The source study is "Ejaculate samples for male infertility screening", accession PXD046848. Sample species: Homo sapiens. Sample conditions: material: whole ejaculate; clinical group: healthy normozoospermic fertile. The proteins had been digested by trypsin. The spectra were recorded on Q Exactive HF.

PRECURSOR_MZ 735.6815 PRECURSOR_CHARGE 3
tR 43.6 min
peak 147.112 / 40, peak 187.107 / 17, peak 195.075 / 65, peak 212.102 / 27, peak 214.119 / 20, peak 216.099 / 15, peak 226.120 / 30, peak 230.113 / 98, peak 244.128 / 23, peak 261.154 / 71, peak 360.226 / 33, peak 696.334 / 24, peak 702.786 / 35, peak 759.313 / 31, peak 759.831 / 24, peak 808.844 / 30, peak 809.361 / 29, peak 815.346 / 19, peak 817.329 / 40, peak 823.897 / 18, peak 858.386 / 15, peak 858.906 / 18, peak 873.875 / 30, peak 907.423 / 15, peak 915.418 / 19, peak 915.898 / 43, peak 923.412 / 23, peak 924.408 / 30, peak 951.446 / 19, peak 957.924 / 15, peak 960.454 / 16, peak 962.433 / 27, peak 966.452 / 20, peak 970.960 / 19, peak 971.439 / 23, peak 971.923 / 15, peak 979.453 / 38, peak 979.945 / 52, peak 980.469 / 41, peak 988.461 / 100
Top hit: TQGGSQSSYVLQTEELVVNK + a calcium ion in place of two protons (+37.947 Da) (site open)
ID confidence: toss-up, 40%
Not ruled out: something else [toss-up, 60%]
Precursor neutral mass: 2204.023 Da
Assignments: y1+ (147.112), b2-H2O+ (212.102), int. VN (214.119), int. SQ (216.099), b2+ (230.113), y2-NH3+ (244.128), y2+ (261.154), y3+ (360.226), y14++ (823.897), y8-H2O+ (951.446), y18-H2O++ (979.453), y18-NH3++ (979.945), y18++ (988.461)